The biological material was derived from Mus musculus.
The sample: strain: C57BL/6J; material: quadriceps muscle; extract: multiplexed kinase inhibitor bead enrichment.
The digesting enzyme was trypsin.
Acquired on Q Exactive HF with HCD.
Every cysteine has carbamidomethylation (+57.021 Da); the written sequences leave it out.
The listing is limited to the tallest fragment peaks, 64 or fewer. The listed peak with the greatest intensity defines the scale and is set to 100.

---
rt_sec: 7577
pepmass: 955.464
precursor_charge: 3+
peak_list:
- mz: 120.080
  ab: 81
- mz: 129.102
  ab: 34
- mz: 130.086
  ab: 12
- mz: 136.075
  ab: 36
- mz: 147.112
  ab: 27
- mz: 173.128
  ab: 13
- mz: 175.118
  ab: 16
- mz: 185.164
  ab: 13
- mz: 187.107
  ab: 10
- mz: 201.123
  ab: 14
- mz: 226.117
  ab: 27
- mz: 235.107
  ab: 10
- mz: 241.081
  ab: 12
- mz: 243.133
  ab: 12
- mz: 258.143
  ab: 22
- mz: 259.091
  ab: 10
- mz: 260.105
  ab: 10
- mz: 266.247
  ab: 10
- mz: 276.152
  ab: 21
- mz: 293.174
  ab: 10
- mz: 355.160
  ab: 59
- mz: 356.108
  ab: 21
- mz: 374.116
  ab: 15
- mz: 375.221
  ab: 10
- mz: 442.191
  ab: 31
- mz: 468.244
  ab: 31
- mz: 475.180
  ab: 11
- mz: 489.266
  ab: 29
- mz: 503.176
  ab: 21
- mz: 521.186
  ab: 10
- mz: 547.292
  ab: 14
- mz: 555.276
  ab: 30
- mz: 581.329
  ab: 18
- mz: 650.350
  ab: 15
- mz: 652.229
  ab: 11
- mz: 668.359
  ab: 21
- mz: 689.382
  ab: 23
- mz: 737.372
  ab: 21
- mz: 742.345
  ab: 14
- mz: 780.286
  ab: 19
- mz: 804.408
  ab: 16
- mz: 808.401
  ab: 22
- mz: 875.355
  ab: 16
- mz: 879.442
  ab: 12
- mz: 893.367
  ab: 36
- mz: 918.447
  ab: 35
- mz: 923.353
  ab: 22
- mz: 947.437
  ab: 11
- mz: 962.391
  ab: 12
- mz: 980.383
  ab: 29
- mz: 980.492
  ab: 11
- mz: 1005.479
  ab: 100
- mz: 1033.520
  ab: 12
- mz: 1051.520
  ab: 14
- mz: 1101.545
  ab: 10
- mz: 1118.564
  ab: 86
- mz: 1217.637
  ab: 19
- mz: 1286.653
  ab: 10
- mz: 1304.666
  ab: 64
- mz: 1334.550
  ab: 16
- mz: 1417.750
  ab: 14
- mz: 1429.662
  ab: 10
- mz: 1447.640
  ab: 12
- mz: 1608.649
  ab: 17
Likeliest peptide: EEDFMQLSPQELISVISNDSLNVEK
Assignment confidence: 99%
Other candidates: nothing close
Modifications: none | Calculated mass: 2863.3797 Da | Matched intensity: 75% | Bond coverage: 19 of 24 | Source protein: Kelch-like protein 41 (Klhl41, A2AUC9) | Protein positions: 168-192 | Species: Mus musculus
Labelled peaks: 120.080 (imm F); 129.102 (y1-H2O); 130.086 (y1-NH3); 147.112 (y1); 173.128 (internal LS-CO); 187.107 (internal SV); 201.123 (internal LS); 226.117 (internal PQ); 241.081 (b2-H2O); 243.133 (internal EL); 258.143 (y2-H2O); 259.091 (b2); 260.105 (internal MQ); 276.152 (y2); 355.160 (internal PQE); 356.108 (b3-H2O); 374.116 (b3); 375.221 (y3); 442.191 (internal SPQE); 468.244 (internal PQEL); 489.266 (y4); 503.176 (b4-H2O); 521.186 (b4); 581.329 (internal PQELI); 652.229 (b5); 668.359 (internal PQELIS); 689.382 (y6); 780.286 (b6); 804.408 (y7); 875.355 (b7-H2O); 893.367 (b7); 918.447 (y8); 962.391 (b8-H2O); 1005.479 (y9); 1101.545 (y10-NH3); 1118.564 (y10); 1217.637 (y11); 1286.653 (y12-H2O); 1304.666 (y12); 1334.550 (b11); 1417.750 (y13); 1447.640 (b12)